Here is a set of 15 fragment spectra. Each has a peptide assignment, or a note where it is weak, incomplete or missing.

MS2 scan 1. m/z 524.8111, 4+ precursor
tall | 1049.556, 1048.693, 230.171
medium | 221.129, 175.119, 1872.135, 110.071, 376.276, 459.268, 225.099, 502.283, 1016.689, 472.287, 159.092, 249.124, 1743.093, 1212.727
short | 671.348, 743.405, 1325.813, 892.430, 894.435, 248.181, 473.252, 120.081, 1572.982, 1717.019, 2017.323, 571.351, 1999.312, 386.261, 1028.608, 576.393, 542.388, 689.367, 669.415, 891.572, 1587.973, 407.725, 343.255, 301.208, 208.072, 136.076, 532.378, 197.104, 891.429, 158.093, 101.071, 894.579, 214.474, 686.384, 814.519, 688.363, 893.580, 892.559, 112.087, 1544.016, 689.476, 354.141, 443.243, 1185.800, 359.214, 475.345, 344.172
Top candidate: SHEAEVLK[+229.1629]QLAEK[+229.1629]R
P(correct): 40%
Other possibilities: anything else 60%
Peaks accounted for: 230.171: tag ion, 175.119: y1, 1872.135: y12, 110.071: H immonium, 225.099: b2, 1743.093: y11, 532.378: y2, 197.104: a2, 158.093: y1-NH3, 101.071: Q immonium, 112.087: R-NH3 immonium, 354.141: b3

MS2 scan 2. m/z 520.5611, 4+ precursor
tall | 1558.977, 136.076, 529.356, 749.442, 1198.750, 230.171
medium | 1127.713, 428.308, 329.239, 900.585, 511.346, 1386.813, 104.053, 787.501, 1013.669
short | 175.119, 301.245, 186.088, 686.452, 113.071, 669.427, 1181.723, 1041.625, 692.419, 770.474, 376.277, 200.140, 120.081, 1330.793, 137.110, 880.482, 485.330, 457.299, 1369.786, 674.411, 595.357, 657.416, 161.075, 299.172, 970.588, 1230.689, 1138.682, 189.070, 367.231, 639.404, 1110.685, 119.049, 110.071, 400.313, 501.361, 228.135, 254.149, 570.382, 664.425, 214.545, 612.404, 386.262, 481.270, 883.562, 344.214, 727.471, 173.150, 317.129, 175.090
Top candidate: [+229.1629]-VVTYGMANLLTGPK[+229.1629]R via the M+1 peak
P(correct): 99%
Other possibilities: -
Peaks accounted for: 136.076: Y immonium, 529.356: b3, 749.442: b5, 1198.750: y9, 230.171: tag ion, 1127.713: y8, 428.308: b2, 329.239: b1, 900.585: y6, 511.346: b3-H2O, 1386.813: y11, 104.053: M immonium, 787.501: y5, 1013.669: y7, 175.119: y1, 301.245: a1, 186.088: AN internal, 686.452: y4, 669.427: y4-NH3, 1181.723: y9-NH3, 692.419: b4, 770.474: y5-NH3, 200.140: NL-CO internal, 880.482: b6, 1369.786: y11-NH3, 674.411: b4-H2O, 161.075: GM-CO internal, 299.172: ANL internal, 189.070: GM internal, 1110.685: y8-NH3, 400.313: a2, 501.361: a3, 228.135: NL internal, 664.425: a4, 612.404: y3-NH3, 883.562: y6-NH3, 317.129: MAN internal

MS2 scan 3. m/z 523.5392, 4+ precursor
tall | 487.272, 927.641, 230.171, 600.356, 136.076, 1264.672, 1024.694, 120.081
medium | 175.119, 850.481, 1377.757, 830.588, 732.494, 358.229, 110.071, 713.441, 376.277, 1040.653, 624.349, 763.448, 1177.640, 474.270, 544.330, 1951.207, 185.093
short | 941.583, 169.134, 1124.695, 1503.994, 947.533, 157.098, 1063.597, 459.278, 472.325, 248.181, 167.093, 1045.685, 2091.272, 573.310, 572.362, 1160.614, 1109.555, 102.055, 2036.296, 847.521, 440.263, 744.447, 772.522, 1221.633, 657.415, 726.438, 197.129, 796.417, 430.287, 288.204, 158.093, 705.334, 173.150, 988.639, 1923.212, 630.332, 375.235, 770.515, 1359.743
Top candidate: VC[+57.0215]EDGPVFYPPPK[+229.1629]K[+229.1629]
P(correct): 65%
Other possibilities: anything else 35%
Peaks accounted for: 927.641: y4, 230.171: tag ion, 136.076: Y immonium, 1024.694: y5, 120.081: F immonium, 830.588: y3, 376.277: y1, 102.055: E immonium

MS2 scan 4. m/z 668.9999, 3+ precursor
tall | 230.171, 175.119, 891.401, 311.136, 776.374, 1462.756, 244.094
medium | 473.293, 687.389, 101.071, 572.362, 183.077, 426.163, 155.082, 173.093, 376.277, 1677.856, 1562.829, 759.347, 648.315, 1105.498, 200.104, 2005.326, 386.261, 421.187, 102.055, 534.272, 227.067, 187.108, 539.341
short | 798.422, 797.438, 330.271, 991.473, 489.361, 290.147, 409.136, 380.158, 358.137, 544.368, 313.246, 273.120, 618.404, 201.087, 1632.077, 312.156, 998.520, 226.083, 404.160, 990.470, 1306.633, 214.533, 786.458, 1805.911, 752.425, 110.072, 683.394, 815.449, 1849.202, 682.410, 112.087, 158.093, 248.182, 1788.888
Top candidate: EAQDVK[+229.1629]DVDQNLMDR
P(correct): 99%
Other possibilities: -
Peaks accounted for: 230.171: tag ion, 175.119: y1, 891.401: y7, 311.136: b3-H2O, 776.374: y6, 1462.756: y10, 244.094: QD internal, 473.293: K[+229.1629]D internal, 687.389: DVK[+229.1629]D internal, 101.071: Q immonium, 572.362: DVK[+229.1629] internal, 183.077: b2-H2O, 426.163: b4-H2O, 173.093: a2, 759.347: y6-NH3, 648.315: y5, 1105.498: y9, 200.104: AQ internal, 421.187: y3, 102.055: a1, 534.272: y4, 290.147: y2, 358.137: DQN internal, 273.120: y2-NH3, 201.087: b2, 404.160: y3-NH3, 990.470: y8, 112.087: R-NH3 immonium, 158.093: y1-NH3

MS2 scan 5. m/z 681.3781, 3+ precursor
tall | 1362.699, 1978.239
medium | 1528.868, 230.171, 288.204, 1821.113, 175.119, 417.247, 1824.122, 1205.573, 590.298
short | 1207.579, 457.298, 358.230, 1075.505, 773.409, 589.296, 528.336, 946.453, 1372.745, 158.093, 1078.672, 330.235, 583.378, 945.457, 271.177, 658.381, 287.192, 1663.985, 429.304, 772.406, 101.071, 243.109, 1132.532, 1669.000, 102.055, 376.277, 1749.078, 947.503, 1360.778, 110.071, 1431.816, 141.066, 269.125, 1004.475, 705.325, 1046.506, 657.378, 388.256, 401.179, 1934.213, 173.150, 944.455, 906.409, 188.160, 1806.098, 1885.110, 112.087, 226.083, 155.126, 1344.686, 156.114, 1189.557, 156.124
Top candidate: GTQNIPAGK[+229.1629]PSLQTSSAR
P(correct): 70%
Other possibilities: anything else 30%
Peaks accounted for: 1528.868: y13, 230.171: tag ion, 175.119: y1, 158.093: y1-NH3, 101.071: Q immonium, 1360.778: y11, 1431.816: y12, 141.066: b2-H2O, 269.125: b3-H2O, 401.179: b4, 112.087: R-NH3 immonium

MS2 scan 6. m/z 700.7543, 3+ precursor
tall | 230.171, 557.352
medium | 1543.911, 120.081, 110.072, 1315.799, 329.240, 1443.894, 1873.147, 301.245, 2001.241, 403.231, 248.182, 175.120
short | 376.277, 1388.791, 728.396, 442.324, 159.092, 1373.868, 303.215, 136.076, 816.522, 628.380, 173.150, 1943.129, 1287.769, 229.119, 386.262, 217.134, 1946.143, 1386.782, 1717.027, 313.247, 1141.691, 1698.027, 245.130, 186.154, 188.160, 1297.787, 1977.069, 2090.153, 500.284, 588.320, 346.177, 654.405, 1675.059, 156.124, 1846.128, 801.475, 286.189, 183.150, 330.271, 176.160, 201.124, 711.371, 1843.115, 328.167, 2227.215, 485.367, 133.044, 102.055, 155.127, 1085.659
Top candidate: [+229.1629]-VLDPFTIK[+100.0160]PLDRK[+229.1629]
P(correct): 85%
Other possibilities: anything else 15%
Peaks accounted for: 230.171: tag ion, 557.352: b3, 1543.911: y10, 120.081: F immonium, 329.240: b1, 301.245: a1, 376.277: y1, 442.324: b2, 346.177: PFT internal, 654.405: b4, 801.475: b5, 328.167: PFT-H2O internal, 1085.659: y6

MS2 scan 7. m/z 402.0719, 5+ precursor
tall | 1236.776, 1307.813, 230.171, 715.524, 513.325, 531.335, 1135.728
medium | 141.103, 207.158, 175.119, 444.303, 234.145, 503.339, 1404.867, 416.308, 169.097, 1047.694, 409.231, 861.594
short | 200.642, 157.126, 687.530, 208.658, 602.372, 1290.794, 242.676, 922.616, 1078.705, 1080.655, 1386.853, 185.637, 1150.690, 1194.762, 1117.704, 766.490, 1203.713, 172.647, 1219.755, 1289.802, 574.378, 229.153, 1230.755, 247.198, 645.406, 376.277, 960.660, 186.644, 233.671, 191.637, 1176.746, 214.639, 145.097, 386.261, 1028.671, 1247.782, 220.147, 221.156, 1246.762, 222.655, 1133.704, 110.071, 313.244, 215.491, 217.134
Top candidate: [+229.1629]-KK[+229.1629]PFSVK[+229.1629]QK[+229.1629]
P(correct): 65%
Other possibilities: K[+229.1629]K[+229.1629]PFSVK[+229.1629]QK[+229.1629] 20%; anything else 15%
Peaks accounted for (best match): 230.171: tag ion, 715.524: b2, 1047.694: y5, 861.594: y3, 687.530: a2, 1194.762: y6, 376.277: y1, 960.660: y4, 1176.746: y6-H2O, 1028.671: b5-H2O

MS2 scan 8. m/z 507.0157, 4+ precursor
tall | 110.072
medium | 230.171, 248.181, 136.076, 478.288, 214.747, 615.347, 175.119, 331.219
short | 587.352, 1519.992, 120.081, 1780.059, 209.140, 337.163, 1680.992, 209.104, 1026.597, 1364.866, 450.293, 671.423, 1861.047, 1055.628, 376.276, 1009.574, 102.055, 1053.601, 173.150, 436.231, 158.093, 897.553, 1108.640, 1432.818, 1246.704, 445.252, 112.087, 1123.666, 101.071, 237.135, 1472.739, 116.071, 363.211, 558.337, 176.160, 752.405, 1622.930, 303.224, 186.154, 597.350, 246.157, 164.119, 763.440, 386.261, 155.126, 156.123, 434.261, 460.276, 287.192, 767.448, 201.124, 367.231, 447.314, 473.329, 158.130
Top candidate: AHQVVEDGYEFFAK[+229.1629]R
P(correct): 80%
Other possibilities: anything else 20%
Peaks accounted for: 110.072: H immonium, 230.171: tag ion, 136.076: Y immonium, 175.119: y1, 120.081: F immonium, 337.163: b3, 209.104: b2, 1026.597: y6, 1009.574: y6-NH3, 102.055: E immonium, 436.231: b4, 158.093: y1-NH3, 897.553: y5, 112.087: R-NH3 immonium, 101.071: Q immonium, 1472.739: y10-H2O, 367.231: y4-NH3²⁺

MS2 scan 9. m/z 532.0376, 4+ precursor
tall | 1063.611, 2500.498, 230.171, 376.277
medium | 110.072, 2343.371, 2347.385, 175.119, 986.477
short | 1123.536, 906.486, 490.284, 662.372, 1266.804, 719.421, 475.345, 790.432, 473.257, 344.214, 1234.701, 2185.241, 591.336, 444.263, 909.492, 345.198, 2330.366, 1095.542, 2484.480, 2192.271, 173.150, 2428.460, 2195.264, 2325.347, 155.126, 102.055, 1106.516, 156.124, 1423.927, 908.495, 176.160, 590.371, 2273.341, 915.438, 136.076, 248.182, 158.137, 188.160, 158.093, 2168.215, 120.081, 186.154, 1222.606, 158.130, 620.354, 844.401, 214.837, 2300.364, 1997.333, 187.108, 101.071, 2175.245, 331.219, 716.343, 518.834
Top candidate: [+229.1629]-NEQN[+0.9840]GAAAHVIAEDVK[+229.1629]
P(correct): 95%
Other possibilities: -
Peaks accounted for: 230.171: tag ion, 376.277: y1, 110.072: H immonium, 986.477: b8, 1123.536: b9, 719.421: y4, 475.345: y2, 473.257: b2, 344.214: b1, 1095.542: a9, 102.055: E immonium, 1106.516: b9-NH3, 590.371: y3, 915.438: b7, 1222.606: b10, 844.401: b6, 101.071: Q immonium, 716.343: b4

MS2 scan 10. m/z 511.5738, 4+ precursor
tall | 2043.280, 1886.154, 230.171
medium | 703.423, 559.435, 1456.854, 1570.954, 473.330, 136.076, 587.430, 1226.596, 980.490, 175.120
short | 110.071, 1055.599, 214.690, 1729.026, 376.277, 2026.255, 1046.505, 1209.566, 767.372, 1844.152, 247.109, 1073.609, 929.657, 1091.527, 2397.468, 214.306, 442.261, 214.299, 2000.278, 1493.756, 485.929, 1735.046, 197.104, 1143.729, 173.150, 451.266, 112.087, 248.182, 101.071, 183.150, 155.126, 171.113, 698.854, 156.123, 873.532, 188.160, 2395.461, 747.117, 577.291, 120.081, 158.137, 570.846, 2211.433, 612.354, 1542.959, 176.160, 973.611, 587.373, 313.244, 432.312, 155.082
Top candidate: [+229.1629]-K[+229.1629]PSEGK[+229.1629]AANPK[+229.1629]
P(correct): 99%
Other possibilities: -
Peaks accounted for: 2043.280: precursor, 230.171: tag ion, 559.435: a1, 1456.854: y10, 1570.954: b9, 473.330: y2, 587.430: b1, 376.277: y1, 1143.729: y7, 1542.959: a9, 587.373: y3

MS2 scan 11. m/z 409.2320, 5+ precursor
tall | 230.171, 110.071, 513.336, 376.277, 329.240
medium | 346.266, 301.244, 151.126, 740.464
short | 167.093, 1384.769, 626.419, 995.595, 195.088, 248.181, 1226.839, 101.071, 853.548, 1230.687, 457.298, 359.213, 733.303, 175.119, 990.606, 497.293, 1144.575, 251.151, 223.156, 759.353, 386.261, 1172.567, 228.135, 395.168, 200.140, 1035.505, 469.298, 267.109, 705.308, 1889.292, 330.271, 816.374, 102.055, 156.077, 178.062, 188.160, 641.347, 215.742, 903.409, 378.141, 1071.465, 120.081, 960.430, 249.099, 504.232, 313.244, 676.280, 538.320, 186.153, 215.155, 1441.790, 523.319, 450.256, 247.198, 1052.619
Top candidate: [+229.1629]-VQGSGHQEHINIHK[+229.1629]
P(correct): 99%
Other possibilities: -
Peaks accounted for: 230.171: tag ion, 110.071: H immonium, 513.336: y2, 376.277: y1, 329.240: b1, 301.244: a1, 740.464: y4, 167.093: GH-CO internal, 1384.769: y9, 626.419: y3, 195.088: GH internal, 101.071: Q immonium, 853.548: y5, 1230.687: y8-NH3, 457.298: b2, 990.606: y6, 497.293: b3-NH3, 251.151: HI internal, 223.156: HI-CO internal, 1172.567: b9-NH3, 228.135: IN internal, 395.168: HQE internal, 200.140: IN-CO internal, 1035.505: b8-NH3, 267.109: EH internal, 102.055: E immonium, 641.347: b5-NH3, 249.099: EH-H2O internal, 1441.790: y10

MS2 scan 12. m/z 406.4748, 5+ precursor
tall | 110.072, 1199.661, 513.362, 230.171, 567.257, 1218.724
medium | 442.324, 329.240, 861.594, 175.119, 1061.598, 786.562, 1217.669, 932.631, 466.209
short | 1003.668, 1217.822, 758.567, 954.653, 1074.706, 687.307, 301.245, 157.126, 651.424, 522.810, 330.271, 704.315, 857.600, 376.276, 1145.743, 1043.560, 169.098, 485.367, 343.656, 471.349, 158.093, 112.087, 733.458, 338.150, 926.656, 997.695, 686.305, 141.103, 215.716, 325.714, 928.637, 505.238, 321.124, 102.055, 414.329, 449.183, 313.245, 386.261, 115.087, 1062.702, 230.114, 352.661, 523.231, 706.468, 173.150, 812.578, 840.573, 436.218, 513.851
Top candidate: AK[+229.1629]K[+229.1629]PAAAAGAK[+229.1629]K[+229.1629]
P(correct): 90%
Other possibilities: -
Peaks accounted for: 230.171: tag ion, 861.594: y4, 786.562: b3, 932.631: y5, 1003.668: y6, 758.567: a3, 954.653: b5, 1074.706: y7, 376.276: y1, 1145.743: y8, 926.656: a5

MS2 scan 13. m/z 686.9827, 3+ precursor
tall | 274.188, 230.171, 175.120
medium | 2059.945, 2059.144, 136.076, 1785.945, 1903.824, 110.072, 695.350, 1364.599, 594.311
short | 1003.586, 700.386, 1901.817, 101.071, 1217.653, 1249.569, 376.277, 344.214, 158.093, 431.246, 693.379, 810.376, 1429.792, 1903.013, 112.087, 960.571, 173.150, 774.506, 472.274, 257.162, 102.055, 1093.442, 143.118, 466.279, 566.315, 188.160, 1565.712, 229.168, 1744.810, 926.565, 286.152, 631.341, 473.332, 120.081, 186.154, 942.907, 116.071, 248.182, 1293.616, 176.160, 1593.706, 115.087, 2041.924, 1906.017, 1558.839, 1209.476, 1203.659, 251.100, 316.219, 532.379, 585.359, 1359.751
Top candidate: [+229.1629]-NSYVAGQYDDAASYQR and a sodium ion in place of a proton (+21.982 Da), position not fixed by the fragments
P(correct): 90%
Other possibilities: -
Peaks accounted for: 230.171: tag ion, 175.120: y1, 136.076: Y immonium, 695.350: y6, 1364.599: b10, 594.311: b3, 101.071: Q immonium, 1249.569: b9, 344.214: b1, 158.093: y1-NH3, 431.246: b2, 693.379: b4, 810.376: y7, 112.087: R-NH3 immonium, 566.315: a3, 1565.712: a13, 286.152: y2-NH3, 1593.706: b13, 316.219: a1

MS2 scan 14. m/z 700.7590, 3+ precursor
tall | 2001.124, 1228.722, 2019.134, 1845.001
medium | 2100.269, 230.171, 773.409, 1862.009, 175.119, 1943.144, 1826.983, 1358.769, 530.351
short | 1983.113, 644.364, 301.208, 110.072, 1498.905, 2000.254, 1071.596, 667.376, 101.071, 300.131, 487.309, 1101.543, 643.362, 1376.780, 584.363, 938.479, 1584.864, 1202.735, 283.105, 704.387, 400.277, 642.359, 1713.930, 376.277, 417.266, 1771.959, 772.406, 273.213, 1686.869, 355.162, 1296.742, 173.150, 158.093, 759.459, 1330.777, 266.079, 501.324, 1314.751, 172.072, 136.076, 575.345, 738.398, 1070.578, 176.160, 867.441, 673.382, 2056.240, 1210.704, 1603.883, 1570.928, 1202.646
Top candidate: [+229.1629]-AVTTPGK[+229.1629]K[+100.0160]GATPGK[+229.1629]
P(correct): 30%
Other possibilities: anything else 70%
Peaks accounted for: 2100.269: precursor, 230.171: tag ion, 530.351: y3, 301.208: b1, 1498.905: y10, 584.363: b4-H2O, 400.277: b2, 376.277: y1, 273.213: a1, 759.459: y6, 501.324: b3, 1570.928: b11

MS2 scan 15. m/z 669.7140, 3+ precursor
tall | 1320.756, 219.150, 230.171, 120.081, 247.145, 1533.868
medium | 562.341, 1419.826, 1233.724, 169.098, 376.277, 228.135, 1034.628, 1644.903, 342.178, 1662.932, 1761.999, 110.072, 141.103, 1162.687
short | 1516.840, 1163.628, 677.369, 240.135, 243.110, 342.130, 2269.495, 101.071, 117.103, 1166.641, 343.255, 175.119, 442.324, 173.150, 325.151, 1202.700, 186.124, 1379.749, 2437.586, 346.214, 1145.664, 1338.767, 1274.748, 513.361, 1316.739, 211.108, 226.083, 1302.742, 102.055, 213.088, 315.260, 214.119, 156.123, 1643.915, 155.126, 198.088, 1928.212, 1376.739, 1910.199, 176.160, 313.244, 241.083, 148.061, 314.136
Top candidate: FVVQNVSAQK[+229.1629]DGEK[+229.1629]
P(correct): 99%
Other possibilities: -
Peaks accounted for: 1320.756: y8, 219.150: a2, 230.171: tag ion, 120.081: F immonium, 247.145: b2, 1533.868: y10, 562.341: y3, 1419.826: y9, 1233.724: y7, 376.277: y1, 228.135: VQ internal, 1034.628: y5, 1644.903: y11-NH3, 342.178: VQN internal, 1162.687: y6, 1516.840: y10-NH3, 677.369: y4, 243.110: QN internal, 101.071: Q immonium, 186.124: NV-CO internal, 346.214: b3, 1145.664: y6-NH3, 1302.742: y8-H2O, 102.055: E immonium, 214.119: NV internal, 1643.915: y11-H2O

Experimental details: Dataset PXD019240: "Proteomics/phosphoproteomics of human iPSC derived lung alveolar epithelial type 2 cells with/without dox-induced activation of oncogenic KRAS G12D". Sample: Homo sapiens. Digestion was done with trypsin. Measured on Q Exactive HF-X. Fragments with a clear isotope pattern were recalculated as singly charged ions.